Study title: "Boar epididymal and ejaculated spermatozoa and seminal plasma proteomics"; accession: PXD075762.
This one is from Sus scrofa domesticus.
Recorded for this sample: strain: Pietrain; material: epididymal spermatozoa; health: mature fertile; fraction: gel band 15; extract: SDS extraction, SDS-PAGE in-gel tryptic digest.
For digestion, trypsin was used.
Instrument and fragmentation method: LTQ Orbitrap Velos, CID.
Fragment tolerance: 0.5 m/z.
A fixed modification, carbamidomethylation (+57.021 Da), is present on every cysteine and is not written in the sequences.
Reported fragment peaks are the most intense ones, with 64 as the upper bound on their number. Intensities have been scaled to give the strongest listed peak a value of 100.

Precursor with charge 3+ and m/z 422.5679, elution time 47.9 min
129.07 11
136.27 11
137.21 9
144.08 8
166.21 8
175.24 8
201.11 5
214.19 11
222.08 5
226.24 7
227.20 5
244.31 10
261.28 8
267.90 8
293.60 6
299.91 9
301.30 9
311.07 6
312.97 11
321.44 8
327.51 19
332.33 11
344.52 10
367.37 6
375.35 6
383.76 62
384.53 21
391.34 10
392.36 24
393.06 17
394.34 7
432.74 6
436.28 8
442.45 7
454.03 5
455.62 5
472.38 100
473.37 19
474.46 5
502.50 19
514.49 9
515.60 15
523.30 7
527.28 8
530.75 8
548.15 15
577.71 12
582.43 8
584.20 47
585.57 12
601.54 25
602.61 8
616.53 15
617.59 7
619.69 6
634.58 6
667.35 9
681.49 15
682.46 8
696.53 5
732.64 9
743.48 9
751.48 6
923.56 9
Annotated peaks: 244.31 (y2), 472.38 (y4), 585.57 (y5), 293.60 (y5 2+), 732.64 (y6), 502.50 (y8 2+), 584.20 (y9 2+), 267.90 (b4 2+), 681.49 (b5), 455.62 (b7 2+), 226.24 (y2-H2O), 383.76 (y9-H2O 3+), 332.33 (b5-H2O 2+), 391.34 (a3), 136.27 (immonium Y), 473.37 (y4 iso1), 682.46 (b5 iso1)
Hits:
1) VYRDFIDIPK (0.99)
Modifications: none
Molecular formula: C60H92N14O16
Error: +0.2 ppm
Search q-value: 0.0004
Neutral mass: 1264.682 Da
Stretches of unproven order: R3-D4, P9-K10